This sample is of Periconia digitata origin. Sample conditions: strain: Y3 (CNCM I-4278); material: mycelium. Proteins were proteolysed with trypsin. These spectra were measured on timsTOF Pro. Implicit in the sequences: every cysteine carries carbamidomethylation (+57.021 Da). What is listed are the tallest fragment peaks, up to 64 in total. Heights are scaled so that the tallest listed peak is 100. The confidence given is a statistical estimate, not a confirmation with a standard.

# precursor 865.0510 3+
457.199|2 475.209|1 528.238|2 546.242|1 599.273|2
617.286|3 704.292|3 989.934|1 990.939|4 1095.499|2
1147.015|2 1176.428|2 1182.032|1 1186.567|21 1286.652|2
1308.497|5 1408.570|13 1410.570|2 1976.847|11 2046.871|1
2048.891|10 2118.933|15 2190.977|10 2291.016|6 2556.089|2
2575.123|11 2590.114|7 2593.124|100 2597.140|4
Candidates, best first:
1. SGSATAAAPVQDAGAVPDDQLNTDLR, carrying an iron(III) ion in place of three protons (+52.911 Da) at an undetermined site (toss-up)
Neutral mass: 2592.131 Da
Ion assignments: 457.199 = b6-H2O; 475.209 = b6; 528.238 = b7-H2O; 546.242 = b7; 599.273 = b8-H2O; 617.286 = b8; 1095.499 = y21^2; 1186.567 = y10; 1308.497 = b15; 1976.847 = y18; 2118.933 = y20; 2291.016 = y22; 2593.124 = p